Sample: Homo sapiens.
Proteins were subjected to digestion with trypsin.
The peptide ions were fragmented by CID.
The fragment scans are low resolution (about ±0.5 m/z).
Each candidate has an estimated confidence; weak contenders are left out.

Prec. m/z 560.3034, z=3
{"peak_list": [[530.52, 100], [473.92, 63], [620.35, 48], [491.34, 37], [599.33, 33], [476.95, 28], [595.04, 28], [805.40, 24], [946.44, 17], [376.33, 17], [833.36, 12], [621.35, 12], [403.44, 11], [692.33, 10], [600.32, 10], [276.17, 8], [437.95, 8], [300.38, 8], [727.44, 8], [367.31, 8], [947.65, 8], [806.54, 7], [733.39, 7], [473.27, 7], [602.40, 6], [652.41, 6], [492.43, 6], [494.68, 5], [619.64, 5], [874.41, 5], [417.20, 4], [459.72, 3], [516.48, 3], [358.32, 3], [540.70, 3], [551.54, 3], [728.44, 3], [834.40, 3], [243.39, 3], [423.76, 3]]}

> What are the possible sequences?
(+229.16)-C(+57.02)WEQLLEDK(+229.16)
Confidence in the match: 98%

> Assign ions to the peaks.
y1 376.33, y2 491.34, y3 620.35, y4 733.39, y4^2 367.31, y5^2 423.76, b4 833.36, b4^2 417.20, b5 946.44, b5^2 473.92, b6^2 530.52, b7^2 595.04, b8^2 652.41, y2-H2O 473.27, y3-H2O 602.40, a4 805.40, y2+i 492.43, y3+i 621.35, b4+i 834.40